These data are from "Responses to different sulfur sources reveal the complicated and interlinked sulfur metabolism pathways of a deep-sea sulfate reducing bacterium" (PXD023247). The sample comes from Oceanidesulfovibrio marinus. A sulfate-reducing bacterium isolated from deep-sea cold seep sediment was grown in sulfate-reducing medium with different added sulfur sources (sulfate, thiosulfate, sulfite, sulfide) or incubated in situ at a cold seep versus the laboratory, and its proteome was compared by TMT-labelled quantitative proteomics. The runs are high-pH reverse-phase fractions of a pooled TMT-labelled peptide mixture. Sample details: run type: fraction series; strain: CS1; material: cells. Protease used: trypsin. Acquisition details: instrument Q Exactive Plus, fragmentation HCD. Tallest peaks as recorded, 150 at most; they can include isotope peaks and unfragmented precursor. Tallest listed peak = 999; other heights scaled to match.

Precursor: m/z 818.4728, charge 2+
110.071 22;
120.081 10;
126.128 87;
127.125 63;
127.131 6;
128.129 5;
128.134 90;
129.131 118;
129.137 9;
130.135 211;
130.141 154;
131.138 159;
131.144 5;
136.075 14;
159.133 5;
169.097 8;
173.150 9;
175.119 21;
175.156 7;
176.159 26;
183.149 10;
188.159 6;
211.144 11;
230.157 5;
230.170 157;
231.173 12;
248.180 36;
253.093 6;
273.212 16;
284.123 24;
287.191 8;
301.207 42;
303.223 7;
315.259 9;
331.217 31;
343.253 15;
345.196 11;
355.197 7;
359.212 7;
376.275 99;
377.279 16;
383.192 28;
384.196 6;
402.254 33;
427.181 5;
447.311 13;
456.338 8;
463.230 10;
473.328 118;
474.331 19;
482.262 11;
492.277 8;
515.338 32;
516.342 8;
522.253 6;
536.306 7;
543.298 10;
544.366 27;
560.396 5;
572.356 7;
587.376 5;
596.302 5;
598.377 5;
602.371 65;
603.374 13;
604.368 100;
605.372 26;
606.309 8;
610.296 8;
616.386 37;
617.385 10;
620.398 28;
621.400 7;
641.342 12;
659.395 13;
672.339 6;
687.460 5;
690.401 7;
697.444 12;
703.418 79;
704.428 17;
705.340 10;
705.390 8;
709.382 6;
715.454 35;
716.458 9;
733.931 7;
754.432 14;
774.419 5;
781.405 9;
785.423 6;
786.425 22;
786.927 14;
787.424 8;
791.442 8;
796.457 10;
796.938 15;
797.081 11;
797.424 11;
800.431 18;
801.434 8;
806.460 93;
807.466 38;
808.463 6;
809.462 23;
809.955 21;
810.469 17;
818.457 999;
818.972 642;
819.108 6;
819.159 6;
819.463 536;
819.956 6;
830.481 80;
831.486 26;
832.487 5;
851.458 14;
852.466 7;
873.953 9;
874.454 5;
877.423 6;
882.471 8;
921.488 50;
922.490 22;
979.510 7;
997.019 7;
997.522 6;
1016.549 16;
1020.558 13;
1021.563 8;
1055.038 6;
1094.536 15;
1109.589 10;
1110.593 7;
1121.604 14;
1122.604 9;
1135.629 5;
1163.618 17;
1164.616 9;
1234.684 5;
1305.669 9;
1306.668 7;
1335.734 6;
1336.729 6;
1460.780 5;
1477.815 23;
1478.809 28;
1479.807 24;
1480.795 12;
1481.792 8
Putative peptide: [TMT6plex]-ATLTVN[Deamidated]GEFPK[TMT6plex]
Estimated confidence: 0.99
Other possibilities: -
PTMs: a TMT 6/10/11-plex tag on the N-terminus, deamidation on N6 and a TMT 6/10/11-plex tag on K11
Theoretical neutral mass: 1634.9285 Da
Error: +1.5 ppm
Matched intensity: 37%
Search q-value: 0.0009
Protein: VWA domain-containing protein (E8L03_20660, A0ABX6NKI0)
Protein's organism: Oceanidesulfovibrio marinus
Precursor neutral mass: 1634.931 Da
Peak annotations: 120.08 (immonium F), 126.13 (tag reporter), 127.13 (tag reporter), 127.13 (tag reporter), 128.13 (tag reporter), 128.13 (tag reporter), 129.13 (tag reporter), 129.14 (tag reporter), 130.14 (tag reporter), 130.14 (tag reporter), 131.14 (tag reporter), 131.14 (tag reporter), 230.17 (intact tag), 231.17 (intact tag 13C), 273.21 (a1+), 301.21 (b1+), 376.28 (y1+), 377.28 (y1+ 13C), 402.25 (b2+), 473.33 (y2+), 474.33 (y2+ 13C), 515.34 (b3+), 516.34 (b3+ 13C), 598.38 (b4-H2O+), 616.39 (b4+), 617.39 (b4+ 13C), 620.40 (y3+), 621.40 (y3+ 13C), 687.46 (a5+), 697.44 (b5-H2O+), 715.45 (b5+), 716.46 (b5+ 13C), 806.46 (y5+), 807.47 (y5+ 13C), 808.46 (y5+ 13C2), 809.46 (p-H2O++), 830.48 (b6+), 831.49 (b6+ 13C), 832.49 (b6+ 13C2), 921.49 (y6+), 922.49 (y6+ 13C), 1016.55 (b8+), 1020.56 (y7+), 1021.56 (y7+ 13C), 1121.60 (y8+), 1122.60 (y8+ 13C), 1163.62 (b9+), 1164.62 (b9+ 13C), 1234.68 (y9+), 1335.73 (y10+), 1336.73 (y10+ 13C)